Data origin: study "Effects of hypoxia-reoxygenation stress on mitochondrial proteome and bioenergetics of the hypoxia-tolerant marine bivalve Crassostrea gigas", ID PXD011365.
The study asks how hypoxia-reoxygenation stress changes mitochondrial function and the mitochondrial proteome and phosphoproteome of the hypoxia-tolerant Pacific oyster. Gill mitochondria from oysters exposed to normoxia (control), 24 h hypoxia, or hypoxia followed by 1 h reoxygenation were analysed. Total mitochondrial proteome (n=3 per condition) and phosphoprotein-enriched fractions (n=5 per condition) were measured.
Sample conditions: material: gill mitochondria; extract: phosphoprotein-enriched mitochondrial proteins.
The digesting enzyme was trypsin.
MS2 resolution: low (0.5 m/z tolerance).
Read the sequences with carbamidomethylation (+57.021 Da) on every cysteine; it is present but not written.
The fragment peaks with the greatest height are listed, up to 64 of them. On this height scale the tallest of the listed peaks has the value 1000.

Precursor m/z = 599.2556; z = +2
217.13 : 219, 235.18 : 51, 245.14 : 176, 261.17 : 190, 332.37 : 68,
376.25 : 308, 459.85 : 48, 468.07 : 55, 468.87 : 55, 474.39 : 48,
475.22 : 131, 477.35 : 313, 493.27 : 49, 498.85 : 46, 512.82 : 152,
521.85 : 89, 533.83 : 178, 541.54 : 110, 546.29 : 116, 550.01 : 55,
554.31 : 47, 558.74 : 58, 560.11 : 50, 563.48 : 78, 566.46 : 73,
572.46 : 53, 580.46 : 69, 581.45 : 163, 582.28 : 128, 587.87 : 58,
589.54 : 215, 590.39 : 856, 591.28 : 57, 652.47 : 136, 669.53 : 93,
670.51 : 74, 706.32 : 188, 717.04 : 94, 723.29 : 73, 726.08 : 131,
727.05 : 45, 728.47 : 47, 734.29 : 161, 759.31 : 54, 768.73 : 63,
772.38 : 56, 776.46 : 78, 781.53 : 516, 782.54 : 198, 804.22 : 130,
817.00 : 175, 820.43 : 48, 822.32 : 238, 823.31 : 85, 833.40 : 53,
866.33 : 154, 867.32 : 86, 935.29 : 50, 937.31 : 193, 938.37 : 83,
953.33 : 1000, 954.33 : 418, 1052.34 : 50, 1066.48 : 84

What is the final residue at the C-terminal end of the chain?
Lysine, written K.

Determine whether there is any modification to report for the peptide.
No reportable modification.

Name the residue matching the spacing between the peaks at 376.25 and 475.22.
Difference 98.97, in line with valine (V) (residue mass 99.07).

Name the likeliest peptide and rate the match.
MLSCCAVDNK - confident, 99%

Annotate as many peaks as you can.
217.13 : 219 a2, 235.18 : 51 unknown, 245.14 : 176 b2, 261.17 : 190 y2, 332.37 : 68 unknown,
376.25 : 308 y3, 459.85 : 48 unknown, 468.07 : 55 unknown, 468.87 : 55 unknown, 474.39 : 48 unknown,
475.22 : 131 y4, 477.35 : 313 y8^2, 493.27 : 49 unknown, 498.85 : 46 unknown, 512.82 : 152 unknown,
521.85 : 89 unknown, 533.83 : 178 y9^2, 541.54 : 110 unknown, 546.29 : 116 y5, 550.01 : 55 unknown,
554.31 : 47 unknown, 558.74 : 58 unknown, 560.11 : 50 unknown, 563.48 : 78 unknown, 566.46 : 73 unknown,
572.46 : 53 unknown, 580.46 : 69 unknown, 581.45 : 163 unknown, 582.28 : 128 unknown, 587.87 : 58 unknown,
589.54 : 215 unknown, 590.39 : 856 parent-H2O^2, 591.28 : 57 unknown, 652.47 : 136 unknown, 669.53 : 93 unknown,
670.51 : 74 unknown, 706.32 : 188 y6, 717.04 : 94 unknown, 723.29 : 73 b6, 726.08 : 131 unknown,
727.05 : 45 unknown, 728.47 : 47 unknown, 734.29 : 161 unknown, 759.31 : 54 unknown, 768.73 : 63 unknown,
772.38 : 56 unknown, 776.46 : 78 unknown, 781.53 : 516 unknown, 782.54 : 198 unknown, 804.22 : 130 b7-H2O,
817.00 : 175 unknown, 820.43 : 48 unknown, 822.32 : 238 b7, 823.31 : 85 b7 isotope, 833.40 : 53 unknown,
866.33 : 154 y7, 867.32 : 86 y7 isotope, 935.29 : 50 y8-H2O, 937.31 : 193 b8, 938.37 : 83 b8 isotope,
953.33 : 1000 y8, 954.33 : 418 y8 isotope, 1052.34 : 50 unknown, 1066.48 : 84 y9

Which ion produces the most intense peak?
That peak, m/z 953.33, is y8: the last 8 residues (SCCAVDNK), charge 1+.

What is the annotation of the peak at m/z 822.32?
m/z 822.32 = b7; the first 7 residues (MLSCCAV), charge 1+.

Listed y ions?
y2, y3, y4, y5, y6, y7, y8 and y9.

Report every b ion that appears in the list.
b2, b6, b7 and b8.